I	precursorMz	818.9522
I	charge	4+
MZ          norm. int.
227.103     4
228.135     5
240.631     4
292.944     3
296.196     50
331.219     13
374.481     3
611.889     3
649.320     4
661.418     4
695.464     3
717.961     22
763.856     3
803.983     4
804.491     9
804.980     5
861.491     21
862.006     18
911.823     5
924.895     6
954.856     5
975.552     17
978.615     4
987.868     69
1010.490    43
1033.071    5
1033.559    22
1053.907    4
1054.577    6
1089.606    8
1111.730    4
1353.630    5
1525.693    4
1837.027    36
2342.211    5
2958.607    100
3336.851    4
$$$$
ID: ISIPEAERQALDIDDGDLVQVIVIPIERR - 0.99
Modifications: none | Elemental formula: C143H242N40O47 | Mass error: +0.6 ppm | Matched intensity: 44% | Bonds covered: 14 of 28 | Protein's organism: Nitrososphaera viennensis | Precursor neutral mass: 3271.780 Da | Order not fixed by the main ion series: S2-P4, A6-A10, G16-D17, Q20-E27
Assignments: {"296.196": "b3-H2O", "1837.027": "y16", "717.961": "y12 2+", "1033.559": "b28 3+", "861.491": "y15 2+", "975.552": "y17 2+", "331.219": "y2", "1089.606": "y19 2+", "1033.071": "y18 2+", "954.856": "y25 3+", "911.823": "y24 3+", "228.135": "VQ internal", "227.103": "PE internal", "978.615": "y8-NH3", "1053.907": "y28 3+", "803.983": "y14 2+", "661.418": "y11 2+", "611.889": "y10 2+"}

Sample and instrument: Sample species: Nitrososphaera viennensis EN76. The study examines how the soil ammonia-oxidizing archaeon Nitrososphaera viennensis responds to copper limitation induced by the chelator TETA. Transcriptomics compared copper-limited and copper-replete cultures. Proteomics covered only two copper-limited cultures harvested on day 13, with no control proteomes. Experimental condition: strain: EN76; material: cells; treatment: copper limitation (TETA chelator); time: 13 days; extract: TRIzol protein extract. Enzyme: trypsin. Instrument | Q Exactive Plus. The peak lists were processed by MaxQuant, which moves fragments of known charge to their 1+ m/z.